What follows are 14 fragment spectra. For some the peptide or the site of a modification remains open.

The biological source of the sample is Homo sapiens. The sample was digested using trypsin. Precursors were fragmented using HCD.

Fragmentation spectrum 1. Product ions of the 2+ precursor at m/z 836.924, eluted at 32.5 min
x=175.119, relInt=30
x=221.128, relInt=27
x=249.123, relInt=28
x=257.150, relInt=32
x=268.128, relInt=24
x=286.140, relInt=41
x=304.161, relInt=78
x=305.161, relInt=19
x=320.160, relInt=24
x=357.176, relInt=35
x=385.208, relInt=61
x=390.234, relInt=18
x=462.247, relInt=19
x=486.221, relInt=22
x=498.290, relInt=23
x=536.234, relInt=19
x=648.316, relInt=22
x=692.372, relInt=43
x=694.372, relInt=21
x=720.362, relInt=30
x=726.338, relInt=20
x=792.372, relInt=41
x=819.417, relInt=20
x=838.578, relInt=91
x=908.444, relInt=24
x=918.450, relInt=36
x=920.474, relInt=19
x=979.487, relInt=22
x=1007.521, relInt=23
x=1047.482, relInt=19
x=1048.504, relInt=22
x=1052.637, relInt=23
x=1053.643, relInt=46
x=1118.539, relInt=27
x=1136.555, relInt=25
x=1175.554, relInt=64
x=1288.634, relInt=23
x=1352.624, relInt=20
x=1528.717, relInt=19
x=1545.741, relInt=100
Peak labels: y1 +R 175.12, y2 +E 304.16, y7 918.45, y8 +E 1047.48, y9 +Q 1175.55, y10 +I 1288.63, b11-NH3 1352.62, int IQED 486.22
Suggested sequence: QKQIQEDWELAER
Probability: 0.90
Alternatives: n/a
Formula: C72H113N21O25
Cleavages seen: 6 of 12
Protein: Rab5 GDP/GTP exchange factor (RABGEF1, Q9UJ41)
Position in protein: 48-60
Measured neutral mass: 1671.833 Da
Residues the ladder does not order: Q1-Q3, D7-A11

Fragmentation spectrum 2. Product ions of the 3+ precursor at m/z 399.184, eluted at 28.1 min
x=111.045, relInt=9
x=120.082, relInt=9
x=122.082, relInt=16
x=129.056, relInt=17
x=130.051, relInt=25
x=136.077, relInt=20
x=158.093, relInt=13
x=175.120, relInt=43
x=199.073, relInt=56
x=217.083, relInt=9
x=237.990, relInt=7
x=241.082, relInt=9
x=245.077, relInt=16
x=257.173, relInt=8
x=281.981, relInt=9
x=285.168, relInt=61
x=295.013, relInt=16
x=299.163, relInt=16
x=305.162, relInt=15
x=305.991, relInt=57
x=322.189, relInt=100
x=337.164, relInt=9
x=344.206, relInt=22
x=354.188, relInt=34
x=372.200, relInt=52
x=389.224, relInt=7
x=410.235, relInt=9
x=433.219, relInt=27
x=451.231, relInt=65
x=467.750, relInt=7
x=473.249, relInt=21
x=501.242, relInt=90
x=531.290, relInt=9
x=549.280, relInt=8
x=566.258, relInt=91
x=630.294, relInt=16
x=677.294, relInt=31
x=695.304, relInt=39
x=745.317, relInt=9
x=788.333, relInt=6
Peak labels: y1 +R 175.12, y2 +F 322.19, y3 +E 451.23, y4 +D 566.26, y5 +E 695.30, b2 +RQ 285.17, b3 +S 372.20, b4 +E 501.24, b6 +ED 745.32, y1-NH3 158.09, y2-NH3 305.16, y3-H2O 433.22, y5-H2O 677.29, b3-H2O 354.19, a2 257.17, a3 344.21, a4 473.25, int SE-H2O 199.07, int SE 217.08, int ED 245.08, imm. F 120.08
Suggested sequence: RQSEEDEFR
Probability: 0.99
Alternatives: n/a
Formula: C48H74N16O20
Cleavages seen: 7 of 8
Protein: PALM2-AKAP2 fusion protein (PALM2AKAP2, Q9Y2D5)
Position in protein: 68-76
Measured neutral mass: 1194.530 Da
Residues the ladder does not order: R1-Q2

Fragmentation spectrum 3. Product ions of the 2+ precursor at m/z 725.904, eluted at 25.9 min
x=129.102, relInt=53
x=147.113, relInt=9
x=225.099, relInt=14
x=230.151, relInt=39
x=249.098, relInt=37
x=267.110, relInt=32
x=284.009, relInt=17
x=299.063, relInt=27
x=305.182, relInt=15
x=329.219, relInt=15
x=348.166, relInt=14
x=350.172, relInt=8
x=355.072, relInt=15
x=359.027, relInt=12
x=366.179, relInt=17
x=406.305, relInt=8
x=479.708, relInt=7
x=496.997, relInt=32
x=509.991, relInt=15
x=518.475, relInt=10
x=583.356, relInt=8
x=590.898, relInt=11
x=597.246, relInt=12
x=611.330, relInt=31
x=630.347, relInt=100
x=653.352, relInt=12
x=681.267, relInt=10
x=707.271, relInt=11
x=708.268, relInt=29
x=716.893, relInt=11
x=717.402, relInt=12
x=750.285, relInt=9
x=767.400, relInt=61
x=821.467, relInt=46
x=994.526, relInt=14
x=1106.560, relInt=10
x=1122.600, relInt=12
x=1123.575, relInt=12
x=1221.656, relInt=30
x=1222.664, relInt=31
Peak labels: y1 +K 147.11, y3 +SA 305.18, y6 +PVE 630.35, y7 +H 767.40, y9 +NI 994.53, y10 +Q 1122.60, y11 +V 1221.66, y11 2+ 611.33, b2 +TK 230.15, b3 +V 329.22, b7 821.47, y1-H2O 129.10, parent-H2O 2+ 716.89, parent-NH3 2+ 717.40, y11 M+1 1222.66
Suggested sequence: TKVQNIHPVESAK
Probability: 0.99
Alternatives: n/a
Formula: C63H107N19O20
Cleavages seen: 7 of 12
Protein: Nucleobindin-2 (NUCB2, P80303)
Position in protein: 32-44
Measured neutral mass: 1449.793 Da
Residues the ladder does not order: T1-K2, N5-I6, P8-E10, S11-A12

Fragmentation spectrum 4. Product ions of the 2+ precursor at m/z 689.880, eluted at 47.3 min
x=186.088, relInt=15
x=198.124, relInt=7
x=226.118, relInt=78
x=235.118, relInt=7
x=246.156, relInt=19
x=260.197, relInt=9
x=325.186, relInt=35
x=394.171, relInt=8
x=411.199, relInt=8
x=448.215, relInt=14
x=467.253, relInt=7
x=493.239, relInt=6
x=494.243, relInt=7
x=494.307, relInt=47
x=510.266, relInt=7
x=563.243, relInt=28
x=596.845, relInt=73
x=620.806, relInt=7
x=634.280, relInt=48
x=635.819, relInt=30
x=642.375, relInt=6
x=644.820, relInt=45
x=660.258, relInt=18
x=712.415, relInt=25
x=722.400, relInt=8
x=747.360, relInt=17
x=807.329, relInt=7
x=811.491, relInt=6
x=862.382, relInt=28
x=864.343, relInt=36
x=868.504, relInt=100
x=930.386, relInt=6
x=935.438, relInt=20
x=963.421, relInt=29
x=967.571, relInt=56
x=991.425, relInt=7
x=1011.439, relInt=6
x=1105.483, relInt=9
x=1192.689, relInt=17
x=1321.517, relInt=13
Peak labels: y2 +IK 260.20, y4 +PH 494.31, y6 +AF 712.42, y7 +V 811.49, y8 +G 868.50, y9 +V 967.57, y11 +PQ 1192.69, y11 2+ 596.85, b2 +AN 186.09, b4 +PQ 411.20, b5 +V 510.27, b4-NH3 394.17, b5-NH3 493.24, int PQ-CO 198.12, int PQ 226.12, int PH 235.12, int PQV 325.19
Suggested sequence: ANPQVGVAFPHIK with an M+1 precursor
Probability: 0.90
Alternatives: n/a
Formula: C64H100N18O16
Cleavages seen: 7 of 12
Protein: X-ray repair cross-complementing protein 5 (XRCC5, P13010)
Position in protein: 401-413
Measured neutral mass: 1377.745 Da (M+1 peak)
Residues the ladder does not order: A1-N2, P3-Q4, A8-F9, P10-H11, I12-K13

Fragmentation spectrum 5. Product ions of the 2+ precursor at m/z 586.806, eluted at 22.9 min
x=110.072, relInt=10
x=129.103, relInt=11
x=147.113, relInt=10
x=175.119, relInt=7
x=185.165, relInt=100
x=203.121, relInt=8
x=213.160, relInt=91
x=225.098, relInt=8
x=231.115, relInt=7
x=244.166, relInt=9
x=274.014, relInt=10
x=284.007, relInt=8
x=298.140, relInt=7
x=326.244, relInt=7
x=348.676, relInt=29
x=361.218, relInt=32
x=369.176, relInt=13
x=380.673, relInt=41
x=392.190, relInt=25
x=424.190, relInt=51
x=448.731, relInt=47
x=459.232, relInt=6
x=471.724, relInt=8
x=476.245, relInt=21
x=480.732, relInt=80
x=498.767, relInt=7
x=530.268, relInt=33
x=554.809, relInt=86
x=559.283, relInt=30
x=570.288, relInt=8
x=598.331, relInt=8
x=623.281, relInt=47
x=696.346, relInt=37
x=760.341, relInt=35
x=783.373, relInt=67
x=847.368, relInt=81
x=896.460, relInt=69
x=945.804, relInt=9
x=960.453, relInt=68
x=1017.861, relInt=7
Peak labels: y1 +R 175.12, y3 +VS 361.22, y4 +D 476.25, y5 +M[Oxidation] 623.28, y6 +H 760.34, y6 2+ 380.67, y7 +S 847.37, y7 2+ 424.19, y8 +L 960.45, y8 2+ 480.73, y9 2+ +V 530.27, b2 +LV 213.16, b3 +L 326.24, y5-CH4SO 559.28, y6-CH4SO 696.35, y6-CH4SO 2+ 348.68, y7-CH4SO 783.37, y7-CH4SO 2+ 392.19, y8-CH4SO 896.46, y8-CH4SO 2+ 448.73, y8-H2O 2+ 471.72, a2 185.17, parent-CH4SO 2+ 554.81, int SH 225.10, imm. H 110.07
Suggested sequence: LVLSHM[Oxidation]DVSR
Probability: 0.99
Alternatives: n/a
Formula: C49H85N15O16S
Cleavages seen: 8 of 9
Measured neutral mass: 1171.597 Da
Residues the ladder does not order: V8-S9

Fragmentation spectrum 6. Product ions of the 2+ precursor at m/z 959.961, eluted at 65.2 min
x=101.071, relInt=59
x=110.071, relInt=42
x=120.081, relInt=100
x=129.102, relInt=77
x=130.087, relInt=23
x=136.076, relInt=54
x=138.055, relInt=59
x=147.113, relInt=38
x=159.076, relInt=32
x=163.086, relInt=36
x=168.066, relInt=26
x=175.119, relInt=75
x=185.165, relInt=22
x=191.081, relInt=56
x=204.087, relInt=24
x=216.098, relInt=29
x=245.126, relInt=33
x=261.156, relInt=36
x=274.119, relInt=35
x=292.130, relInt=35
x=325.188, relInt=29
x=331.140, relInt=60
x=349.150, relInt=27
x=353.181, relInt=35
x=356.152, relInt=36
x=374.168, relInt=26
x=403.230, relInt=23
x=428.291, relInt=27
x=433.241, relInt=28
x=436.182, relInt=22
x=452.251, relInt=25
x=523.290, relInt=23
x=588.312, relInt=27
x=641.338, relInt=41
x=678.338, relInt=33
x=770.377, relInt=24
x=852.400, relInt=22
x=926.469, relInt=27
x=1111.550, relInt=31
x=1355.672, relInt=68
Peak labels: y1 +K 147.11, y2 +N 261.16, y4 +TA 433.24, y6 +HA 641.34, y7 +E 770.38, y9 +GV 926.47, y11 +GQ 1111.55, y13 +PF 1355.67, y13 2+ 678.34, b1 +[Carbamyl]-F 191.08, b2 +T 292.13, b3 +G 349.15, b4 +S 436.18, y1-H2O 129.10, y1-NH3 130.09, b2-H2O 274.12, b3-H2O 331.14, a1 163.09, int TG 159.08, int SQ 216.10, int PF 245.13, int TGSQ 374.17, imm. Q 101.07, imm. H 110.07, imm. F 120.08
Suggested sequence: [Carbamyl]-FTGSQPFGQGVEHATANK
Probability: 0.99
Alternatives: n/a
Formula: C83H123N25O28
Cleavages seen: 12 of 17
Protein: Thrombospondin-1 (THBS1, P07996)
Position in protein: 624-641
Measured neutral mass: 1917.907 Da
Residues the ladder does not order: P6-F7, G8-Q9, G10-V11, H13-A14, T15-A16

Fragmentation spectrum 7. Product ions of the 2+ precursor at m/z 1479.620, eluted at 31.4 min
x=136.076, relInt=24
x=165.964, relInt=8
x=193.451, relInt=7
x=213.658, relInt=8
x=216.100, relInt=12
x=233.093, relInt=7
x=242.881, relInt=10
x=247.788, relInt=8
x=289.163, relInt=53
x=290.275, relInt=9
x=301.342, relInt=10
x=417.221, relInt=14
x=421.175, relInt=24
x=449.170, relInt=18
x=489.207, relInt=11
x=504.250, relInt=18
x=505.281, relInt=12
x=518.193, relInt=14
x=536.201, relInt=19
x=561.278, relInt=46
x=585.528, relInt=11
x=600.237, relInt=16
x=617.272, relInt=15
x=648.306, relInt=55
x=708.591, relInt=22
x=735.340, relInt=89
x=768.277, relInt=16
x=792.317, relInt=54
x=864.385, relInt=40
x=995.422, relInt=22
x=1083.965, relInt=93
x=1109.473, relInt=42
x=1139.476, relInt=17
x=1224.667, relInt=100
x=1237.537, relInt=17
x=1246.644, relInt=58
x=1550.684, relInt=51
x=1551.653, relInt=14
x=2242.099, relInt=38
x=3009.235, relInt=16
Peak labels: y3 +GGR 289.16, y4 +Q 417.22, y5 +S 504.25, y6 +G 561.28, y7 +S 648.31, y8 +S 735.34, y9 +E 864.39, y10 +M 995.42, y11 +N 1109.47, y12 +Q 1237.54, y15 +GQQ 1550.68, y20 2+ 1083.97, b4 449.17, b5 +S 536.20, b7 +QQ 792.32, y21-NH3 2+ 1139.48, b5-H2O 518.19, a4 421.18, int SQ 216.10, int PYNN 489.21, int PYNNQ 617.27, imm. Y 136.08
Suggested sequence: [Gln->pyro-Glu]-QSSYSQQPYNNQGQQQNMESSGSQGGR
Probability: 0.99
Alternatives: n/a
Formula: C117H176N40O49S
Cleavages seen: 14 of 26
Protein: TATA-binding protein-associated factor 2N (TAF15, Q92804)
Position in protein: 75-101
Measured neutral mass: 2957.225 Da
Residues the ladder does not order: Q1-Y4, P8-Q12, G13-Q15, G25-R27

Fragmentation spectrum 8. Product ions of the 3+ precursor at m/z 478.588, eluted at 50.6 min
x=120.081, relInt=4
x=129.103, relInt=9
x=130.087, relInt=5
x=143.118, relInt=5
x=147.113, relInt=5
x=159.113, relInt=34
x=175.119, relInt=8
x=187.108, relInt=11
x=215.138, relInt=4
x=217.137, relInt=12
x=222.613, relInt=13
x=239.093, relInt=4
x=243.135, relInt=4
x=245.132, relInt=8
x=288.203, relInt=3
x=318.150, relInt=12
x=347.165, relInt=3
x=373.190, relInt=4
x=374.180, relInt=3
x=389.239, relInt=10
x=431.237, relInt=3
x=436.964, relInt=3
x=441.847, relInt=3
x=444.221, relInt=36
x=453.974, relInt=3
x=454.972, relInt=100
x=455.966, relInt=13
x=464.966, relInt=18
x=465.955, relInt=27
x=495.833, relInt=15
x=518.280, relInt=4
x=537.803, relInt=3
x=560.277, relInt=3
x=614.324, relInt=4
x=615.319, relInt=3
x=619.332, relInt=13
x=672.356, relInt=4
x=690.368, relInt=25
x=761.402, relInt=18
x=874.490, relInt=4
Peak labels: y1 +K 147.11, y3 +LE 389.24, y4 +E 518.28, y5 +T 619.33, y6 +A 690.37, y7 +A 761.40, y8 +I 874.49, b2 +SV 187.11, b3 +M 318.15, b4 +L 431.24, b5 +Q[Deamidated] 560.28, y1-H2O 129.10, y1-NH3 130.09, y6-H2O 672.36, y11-H2O 2+ 615.32, a2 159.11
Suggested sequence: SVMLQ[Deamidated]IAATELEK
Probability: 0.99
Alternatives: n/a
Formula: C62H108N14O22S
Cleavages seen: 10 of 12
Protein: Troponin I, fast skeletal muscle (TNNI2, P48788)
Position in protein: 20-32
Measured neutral mass: 1432.742 Da
Residues the ladder does not order: S1-V2, L11-E12

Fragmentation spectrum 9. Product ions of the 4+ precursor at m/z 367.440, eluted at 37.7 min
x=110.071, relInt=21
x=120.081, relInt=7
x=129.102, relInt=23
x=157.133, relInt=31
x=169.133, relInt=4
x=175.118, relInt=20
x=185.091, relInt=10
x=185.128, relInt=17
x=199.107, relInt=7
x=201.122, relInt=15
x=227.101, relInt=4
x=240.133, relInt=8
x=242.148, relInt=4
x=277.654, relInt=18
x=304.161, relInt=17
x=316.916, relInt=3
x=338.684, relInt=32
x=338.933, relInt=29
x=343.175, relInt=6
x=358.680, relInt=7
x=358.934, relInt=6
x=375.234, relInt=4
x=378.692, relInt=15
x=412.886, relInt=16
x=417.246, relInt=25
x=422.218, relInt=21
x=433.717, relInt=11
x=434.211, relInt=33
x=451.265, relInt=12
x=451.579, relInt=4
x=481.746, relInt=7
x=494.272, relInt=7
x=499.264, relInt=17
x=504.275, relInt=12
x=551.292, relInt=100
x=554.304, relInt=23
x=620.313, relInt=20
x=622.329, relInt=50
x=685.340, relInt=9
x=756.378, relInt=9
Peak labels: y1 +R 175.12, y2 +E 304.16, y3 +L 417.25, y4 +H 554.30, y4 2+ 277.65, y5 +M 685.34, y5 2+ 343.18, y6 +A 756.38, y6 2+ 378.69, y8 2+ +LQ 499.26, y11 4+ +PEK 338.68, y7-H2O 2+ 433.72, y7-NH3 2+ 434.21, b4-NH3 2+ 227.10, a2 185.09, imm. H 110.07, y11 4+ M+1 338.93
Suggested sequence: DPEKLQAMHLER
Probability: 0.99
Alternatives: n/a
Formula: C62H103N19O20S
Cleavages seen: 8 of 11
Protein: RNA cytosine C(5)-methyltransferase NSUN2 (NSUN2, Q08J23)
Position in protein: 397-408
Measured neutral mass: 1465.731 Da
Residues the ladder does not order: P2-K4, L5-Q6

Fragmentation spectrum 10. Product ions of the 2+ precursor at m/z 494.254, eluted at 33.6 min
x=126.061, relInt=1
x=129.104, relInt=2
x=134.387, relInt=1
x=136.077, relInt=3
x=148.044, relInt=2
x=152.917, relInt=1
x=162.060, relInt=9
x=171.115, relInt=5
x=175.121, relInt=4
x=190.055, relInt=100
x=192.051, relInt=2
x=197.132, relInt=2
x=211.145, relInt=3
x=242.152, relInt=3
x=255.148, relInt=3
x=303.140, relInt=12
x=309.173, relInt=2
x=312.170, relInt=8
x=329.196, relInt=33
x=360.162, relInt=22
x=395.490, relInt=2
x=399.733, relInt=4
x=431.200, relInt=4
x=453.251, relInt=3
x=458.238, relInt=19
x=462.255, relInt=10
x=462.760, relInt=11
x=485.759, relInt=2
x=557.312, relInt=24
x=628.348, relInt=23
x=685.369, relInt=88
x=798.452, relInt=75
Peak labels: y1 +R 175.12, y3 +GP 329.20, y4 +E 458.24, y5 +V 557.31, y6 +A 628.35, y7 +G 685.37, y8 +L 798.45, y8 2+ 399.73, b1 +[Acetyl]-M[Oxidation] 190.06, b2 +L 303.14, b3 +G 360.16, b4 +A 431.20, y2-NH3 255.15, y3-NH3 312.17, a1 162.06, parent-CH4SO 2+ 462.26, int LG 171.12, int LGA 242.15, parent-CH4SO 2+ M+1 462.76
Suggested sequence: [Acetyl]-M[Oxidation]LGAVEGPR
Probability: 0.99
Alternatives: n/a
Formula: C41H70N12O14S
Cleavages seen: 7 of 8
Protein: Calcium/calmodulin-dependent protein kinase type 1 (CAMK1, Q14012)
Position in protein: 1-9
Measured neutral mass: 986.493 Da
Residues the ladder does not order: G7-P8

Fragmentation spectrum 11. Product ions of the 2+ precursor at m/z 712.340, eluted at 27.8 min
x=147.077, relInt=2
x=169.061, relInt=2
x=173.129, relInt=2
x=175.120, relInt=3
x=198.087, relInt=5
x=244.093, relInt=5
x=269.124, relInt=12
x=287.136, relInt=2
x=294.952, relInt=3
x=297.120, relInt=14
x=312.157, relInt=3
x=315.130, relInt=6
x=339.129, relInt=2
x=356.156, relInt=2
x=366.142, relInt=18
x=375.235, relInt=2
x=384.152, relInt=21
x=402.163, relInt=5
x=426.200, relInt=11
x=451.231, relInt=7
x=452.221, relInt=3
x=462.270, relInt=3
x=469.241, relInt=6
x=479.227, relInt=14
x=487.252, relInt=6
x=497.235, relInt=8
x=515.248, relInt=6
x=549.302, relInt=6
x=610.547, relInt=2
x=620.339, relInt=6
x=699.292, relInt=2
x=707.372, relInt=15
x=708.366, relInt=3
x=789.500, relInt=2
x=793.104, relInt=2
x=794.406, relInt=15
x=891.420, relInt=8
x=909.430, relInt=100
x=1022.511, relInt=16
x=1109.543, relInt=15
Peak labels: y1 +R 175.12, y3 +SL 375.24, y4 +S 462.27, y5 +S 549.30, y6 +A 620.34, y7 +S 707.37, y8 +S 794.41, y9 +D 909.43, y10 +I 1022.51, y11 +S 1109.54, b3 +EGG 244.09, b4 +A 315.13, b5 +S 402.16, b6 +I 515.25, y9-H2O 891.42, b2-H2O 169.06, b4-H2O 297.12, b5-H2O 384.15, b6-H2O 497.24, b8-H2O 699.29, a4 287.14, a6 487.25
Suggested sequence: EGGASIDSSASSSLR
Probability: 0.99
Alternatives: n/a
Formula: C55H94N18O26
Cleavages seen: 11 of 14
Protein: Myogenic factor 6 (MYF6, P23409)
Position in protein: 203-217
Measured neutral mass: 1422.665 Da
Residues the ladder does not order: E1-G3, S13-L14

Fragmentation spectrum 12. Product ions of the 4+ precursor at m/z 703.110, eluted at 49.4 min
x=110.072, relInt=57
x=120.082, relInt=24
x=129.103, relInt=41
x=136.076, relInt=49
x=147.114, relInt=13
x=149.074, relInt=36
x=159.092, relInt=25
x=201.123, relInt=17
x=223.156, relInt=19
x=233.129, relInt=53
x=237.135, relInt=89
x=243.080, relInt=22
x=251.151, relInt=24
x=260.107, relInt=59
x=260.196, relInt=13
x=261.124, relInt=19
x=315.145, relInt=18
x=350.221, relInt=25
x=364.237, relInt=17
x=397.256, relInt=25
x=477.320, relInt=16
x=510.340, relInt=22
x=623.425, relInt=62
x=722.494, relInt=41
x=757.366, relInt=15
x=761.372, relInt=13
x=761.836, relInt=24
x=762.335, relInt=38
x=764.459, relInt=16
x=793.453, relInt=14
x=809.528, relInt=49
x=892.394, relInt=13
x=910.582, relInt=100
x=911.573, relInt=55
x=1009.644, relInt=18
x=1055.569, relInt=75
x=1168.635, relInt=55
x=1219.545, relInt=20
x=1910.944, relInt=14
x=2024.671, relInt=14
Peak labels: y1 +K 147.11, y2 +I 260.20, y3 +H 397.26, y4 +L 510.34, y5 +I 623.43, y6 +V 722.49, y7 +S 809.53, y8 +T 910.58, y9 +V 1009.64, b2 +MQ 260.11, y1-H2O 129.10, b2-NH3 243.08, int VT 201.12, int LH-CO 223.16, int PY-CO 233.13, int HV 237.14, int LH 251.15, int PY 261.12, int QW 315.15, int ILH 364.24, int ILHI 477.32, imm. H 110.07, imm. Y 136.08, imm. W 159.09
Suggested sequence: MQWQNVEHVGDQSPYVTSVILHIK with an M+1 precursor
Probability: 0.65
Alternatives: MQWQN[Deamidated]VEHVGDQSPYVTSVILHIK (0.10); MQWQ[Deamidated]NVEHVGDQSPYVTSVILHIK (0.10); MQWQNVEHVGDQ[Deamidated]SPYVTSVILHIK (0.10)
Protein: Vacuolar protein sorting-associated protein 53 homolog (VPS53, Q5VIR6)
Position in protein: 623-646
Measured neutral mass: 2808.411 Da (M+1 peak)

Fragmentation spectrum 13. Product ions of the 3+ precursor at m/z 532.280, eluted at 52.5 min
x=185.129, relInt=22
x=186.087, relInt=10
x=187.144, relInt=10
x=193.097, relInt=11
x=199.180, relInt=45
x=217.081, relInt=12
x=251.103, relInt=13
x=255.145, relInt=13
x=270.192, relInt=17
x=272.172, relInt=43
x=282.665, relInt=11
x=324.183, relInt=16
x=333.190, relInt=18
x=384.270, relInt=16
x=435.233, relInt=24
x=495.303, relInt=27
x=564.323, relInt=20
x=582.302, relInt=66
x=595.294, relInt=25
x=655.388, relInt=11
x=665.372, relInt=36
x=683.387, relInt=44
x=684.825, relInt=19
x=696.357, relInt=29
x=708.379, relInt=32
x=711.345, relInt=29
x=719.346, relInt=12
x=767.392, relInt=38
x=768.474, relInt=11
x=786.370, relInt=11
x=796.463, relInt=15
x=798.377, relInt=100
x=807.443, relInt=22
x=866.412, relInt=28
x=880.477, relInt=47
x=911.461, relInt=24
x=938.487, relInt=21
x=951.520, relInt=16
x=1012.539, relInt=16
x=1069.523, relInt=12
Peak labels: y2 +PR 272.17, y3 +Y 435.23, y4 +F 582.30, y5 +E 711.35, y6 +S 798.38, y7 +L 911.46, b2 +RI 270.19, b4 +PQ 495.30, b6 +ST 683.39, b7 +L 796.46, b9 +SE 1012.54, y2-NH3 255.15, b5-H2O 564.32, b5-H2O 2+ 282.67, b6-H2O 665.37, b6-H2O 2+ 333.19, a6 655.39, a7 768.47, int SE 217.08
Suggested sequence: RIPQSTLSEFYPR with an M+1 precursor
Probability: 0.90
Alternatives: n/a
Formula: C72H112N20O21
Cleavages seen: 8 of 12
Protein: V-type proton ATPase subunit B, brain isoform (ATP6V1B2, P21281)
Position in protein: 494-506
Measured neutral mass: 1593.818 Da (M+1 peak)
Residues the ladder does not order: R1-I2, P3-Q4, S5-T6, P12-R13

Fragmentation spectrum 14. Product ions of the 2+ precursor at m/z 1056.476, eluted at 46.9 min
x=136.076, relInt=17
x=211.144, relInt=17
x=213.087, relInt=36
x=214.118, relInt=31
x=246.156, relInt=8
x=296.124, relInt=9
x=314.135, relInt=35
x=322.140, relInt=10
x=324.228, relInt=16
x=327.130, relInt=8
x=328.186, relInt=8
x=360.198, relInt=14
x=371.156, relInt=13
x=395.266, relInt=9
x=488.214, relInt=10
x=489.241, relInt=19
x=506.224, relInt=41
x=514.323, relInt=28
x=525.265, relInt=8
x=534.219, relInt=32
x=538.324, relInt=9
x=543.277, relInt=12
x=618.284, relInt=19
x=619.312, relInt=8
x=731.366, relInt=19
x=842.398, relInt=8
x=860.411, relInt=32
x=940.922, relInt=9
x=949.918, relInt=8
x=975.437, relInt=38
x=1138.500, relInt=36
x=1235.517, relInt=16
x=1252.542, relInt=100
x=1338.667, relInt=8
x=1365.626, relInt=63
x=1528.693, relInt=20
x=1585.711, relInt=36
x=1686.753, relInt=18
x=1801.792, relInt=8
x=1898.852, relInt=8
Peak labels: y2 +AR 246.16, y3 +N 360.20, y4 +E 489.24, y5 +E 618.28, y6 +L 731.37, y8 +DQ[Deamidated] 975.44, y9 +Y 1138.50, y11 +IN 1365.63, y12 +Y 1528.69, y13 +G 1585.71, y14 +T 1686.75, y15 +D 1801.79, y16 +P 1898.85, y16 2+ 949.92, b2 +VN 214.12, b8 860.41, b11 +NYD 1252.54, y16-H2O 2+ 940.92, b8-H2O 842.40, b11-NH3 1235.52, int PD 213.09, int PDT-H2O 296.12, int PDT 314.14, int TGY 322.14, int NPD 327.13, int PDTG 371.16, int INYD 506.22, int PDTGY 534.22, imm. Y 136.08
Suggested sequence: VNPDTGYINYDQ[Deamidated]LEENAR
Probability: 0.99
Alternatives: n/a
Formula: C90H134N24O35
Cleavages seen: 15 of 17
Protein: Serine hydroxymethyltransferase, cytosolic (SHMT1, P34896)
Position in protein: 174-191
Measured neutral mass: 2110.937 Da
Residues the ladder does not order: V1-N2, A17-R18